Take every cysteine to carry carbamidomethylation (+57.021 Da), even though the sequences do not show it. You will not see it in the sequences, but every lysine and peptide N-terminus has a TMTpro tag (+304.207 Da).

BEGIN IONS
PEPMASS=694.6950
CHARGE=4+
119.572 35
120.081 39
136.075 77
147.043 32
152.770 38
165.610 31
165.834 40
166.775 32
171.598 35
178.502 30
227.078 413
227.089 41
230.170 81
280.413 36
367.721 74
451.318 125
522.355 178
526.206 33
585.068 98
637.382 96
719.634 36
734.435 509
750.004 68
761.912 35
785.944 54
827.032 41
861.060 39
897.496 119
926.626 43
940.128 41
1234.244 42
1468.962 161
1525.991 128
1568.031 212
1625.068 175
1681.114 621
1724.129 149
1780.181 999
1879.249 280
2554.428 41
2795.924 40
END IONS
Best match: KALKDVLVVYPDAK [near certain, 99%]
Chemical formula: C105[13C]28H223N21[15N]8O32; Matched intensity: 65%; Backbone bonds with an ion: 9 of 13; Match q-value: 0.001; Precursor neutral mass: 2774.751 Da
Identified fragments: 136.075 [imm Y] | 367.721 [y4 2+] | 451.318 [y1] | 522.355 [y2] | 637.382 [y3] | 734.435 [y4] | 897.496 [y5] | 940.128 [b9 2+] | 1468.962 [b5] | 1568.031 [b6] | 1681.114 [b7] | 1780.181 [b8] | 1879.249 [b9]

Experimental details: The proteins had been digested by trypsin. The measurements were made on Orbitrap Exploris 480. These are deconvoluted peaks, so an ion of higher charge, the precursor included, can appear at its 1+ m/z.